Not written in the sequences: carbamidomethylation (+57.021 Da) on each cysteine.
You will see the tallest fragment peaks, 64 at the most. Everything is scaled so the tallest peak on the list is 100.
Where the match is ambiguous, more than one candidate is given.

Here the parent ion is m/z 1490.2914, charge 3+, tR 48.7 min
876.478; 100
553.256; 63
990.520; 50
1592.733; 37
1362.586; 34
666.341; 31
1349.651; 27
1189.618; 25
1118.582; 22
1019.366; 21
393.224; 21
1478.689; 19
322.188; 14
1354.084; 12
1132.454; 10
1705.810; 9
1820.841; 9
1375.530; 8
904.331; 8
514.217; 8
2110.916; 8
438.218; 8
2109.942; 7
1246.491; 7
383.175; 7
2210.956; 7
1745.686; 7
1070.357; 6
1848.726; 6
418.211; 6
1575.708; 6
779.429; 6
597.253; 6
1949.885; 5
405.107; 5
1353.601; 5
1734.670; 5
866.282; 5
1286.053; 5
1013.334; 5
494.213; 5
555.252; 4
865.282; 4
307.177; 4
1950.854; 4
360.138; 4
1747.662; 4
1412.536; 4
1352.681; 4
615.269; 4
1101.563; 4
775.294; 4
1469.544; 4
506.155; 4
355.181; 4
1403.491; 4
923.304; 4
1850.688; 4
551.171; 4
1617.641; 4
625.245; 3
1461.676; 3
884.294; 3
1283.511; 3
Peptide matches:
#1 NVIGGFECTCEEGFEPGPM[Oxidation]MTCEDINECAQNPLLCAFR: low
#2 NVIGGFECTCEEGFEPGPMM[Oxidation]TCEDINECAQNPLLCAFR: low
Same sequence; the site is what is uncertain.
Identified fragments under the best match:
ion	m/z
y2	322.188
y3	393.224
internal CED	405.107
internal TCED	506.155
y4	553.256
y5	666.341
y6	779.429
y7	876.478
y8	990.520
y9-NH3	1101.563
y9	1118.582
y10	1189.618
y11	1349.651
y12-NH3	1461.676
y12	1478.689
y13-NH3	1575.708
y13	1592.733
y14	1705.810
y15	1820.841
y16	1949.885
y18	2210.956

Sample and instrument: Sample origin: Sus scrofa domesticus. The sample: material: decellularized heart extracellular matrix hydrogel. The sample was digested using trypsin. Instrument and fragmentation method: Q Exactive HF, HCD.